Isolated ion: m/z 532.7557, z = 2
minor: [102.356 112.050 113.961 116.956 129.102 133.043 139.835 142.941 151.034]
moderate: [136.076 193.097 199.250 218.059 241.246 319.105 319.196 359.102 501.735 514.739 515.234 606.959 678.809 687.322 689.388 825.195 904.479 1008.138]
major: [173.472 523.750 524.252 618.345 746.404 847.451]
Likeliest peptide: C[+57.0215]GTGAADLATK
Probability correct: 0.99
Other candidates: none found
Modifications: carbamidomethylation on C1; Chemical formula: C42H73N13O17S; Calculated mass: 1063.4968 Da; Precursor error: +0.0 ppm; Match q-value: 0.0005; Protein: Saccharopine dehydrogenase [NAD(+), L-lysine-forming] (lys3, B6K2C0); Neutral mass: 1063.497 Da; Order taken from the database: A6-L8, A9-K11
Peak identities: [(129.102, "y1-H2O"), (133.043, "a1"), (218.059, "b2"), (319.105, "b3"), (319.196, "y3"), (523.750, "parent-H2O++"), (524.252, "parent-H2O++ iso1"), (618.345, "y6"), (689.388, "y7"), (746.404, "y8"), (847.451, "y9"), (904.479, "y10")]

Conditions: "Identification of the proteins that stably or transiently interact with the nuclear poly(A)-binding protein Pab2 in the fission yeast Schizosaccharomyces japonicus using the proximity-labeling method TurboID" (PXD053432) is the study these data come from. Derived from Schizosaccharomyces japonicus. Sample conditions: material: vegetative cells; genotype: parental strain (untagged); treatment: no bait (parental control); extract: streptavidin enrichment of biotinylated proteins. Digestion protease: trypsin. Fragmentation by HCD; spectra measured on Orbitrap Fusion.